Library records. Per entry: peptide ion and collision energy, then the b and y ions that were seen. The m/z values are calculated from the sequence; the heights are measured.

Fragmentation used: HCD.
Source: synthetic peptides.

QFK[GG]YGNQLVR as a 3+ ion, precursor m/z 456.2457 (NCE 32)
175.119 56 y_1
258.169 2 y_4^2
274.187 100 y_2
276.134 5 b_2
387.271 92 y_3
515.330 53 y_4
518.272 4 b_3
546.301 3 y_8^2
629.373 20 y_5
681.336 3 b_4
686.394 38 y_6
738.357 3 b_5
849.458 23 y_7

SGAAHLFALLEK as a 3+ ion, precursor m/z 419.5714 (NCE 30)
145.061 66 b_2
147.113 69 y_1
212.601 9 b_5^2
216.098 10 b_3
251.665 2 y_4^2
269.143 1 b_6^2
276.155 52 y_2
287.135 2 b_4
378.195 1 b_8^2
389.239 61 y_3
424.194 28 b_5
485.790 100 y_8^2
502.324 33 y_4
521.308 40 y_9^2
537.278 17 b_6
556.827 32 y_10^2
573.361 50 y_5
585.338 91 y_11^2
684.346 10 b_7
720.429 98 y_6
755.383 27 b_8
833.513 84 y_7
868.468 11 b_9
970.572 14 y_8
1041.609 2 y_9

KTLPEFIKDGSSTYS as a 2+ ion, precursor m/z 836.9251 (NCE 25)
230.150 23 b_2
269.113 23 y_2
343.234 100 b_3
370.161 7 y_3
457.193 3 y_4
569.329 18 b_5
601.246 5 y_6
608.832 3 b_11^2
652.348 3 b_12^2
665.812 22 y_12^2
702.872 23 b_13^2
716.273 4 y_7
716.398 19 b_6
722.354 27 y_13^2
784.404 47 b_14^2
829.482 45 b_7
844.368 37 y_8
1072.604 8 b_9
1104.521 15 y_10
1216.657 6 b_11
1233.563 4 y_11
1303.689 4 b_12
1330.616 78 y_12
1404.737 3 b_13
1443.700 8 y_13
1544.748 7 y_14

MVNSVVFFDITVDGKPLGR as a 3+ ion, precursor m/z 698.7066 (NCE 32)
175.119 6 y_1
231.116 75 b_2
232.140 7 y_2
314.200 2 y_6^2
345.159 28 b_3
345.224 2 y_3
371.714 4 y_7^2
421.248 5 y_8^2
432.191 25 b_4
442.277 92 y_4
471.772 14 y_9^2
528.314 16 y_10^2
531.260 8 b_5
570.372 9 y_5
585.828 18 y_11^2
627.394 88 y_6
630.328 4 b_6
659.362 47 y_12^2
732.896 75 y_13^2
742.421 68 y_7
777.396 1 b_7
782.430 76 y_14^2
831.964 16 y_15^2
841.489 46 y_8
875.480 14 y_16^2
932.502 24 y_17^2
942.537 100 y_9
982.036 4 y_18^2
1055.621 32 y_10
1170.648 49 y_11
1317.716 41 y_12
1464.785 29 y_13
1563.853 11 y_14

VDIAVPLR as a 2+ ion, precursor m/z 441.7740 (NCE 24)
175.119 4 y_1
215.103 35 b_2
242.666 2 y_4^2
328.187 17 b_3
334.726 14 y_6^2
385.256 58 y_3
399.224 16 b_4
484.324 50 y_4
498.292 4 b_5
555.361 100 y_5
668.445 53 y_6
783.472 37 y_7

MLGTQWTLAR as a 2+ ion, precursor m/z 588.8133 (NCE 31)
175.119 7 y_1
245.132 18 b_2
246.156 5 y_2
302.153 7 b_3
359.240 5 y_3
387.716 2 y_6^2
403.201 3 b_4
460.288 14 y_4
523.293 2 y_9^2
646.367 37 y_5
774.426 22 y_6
875.473 11 y_7
932.495 100 y_8
1045.579 15 y_9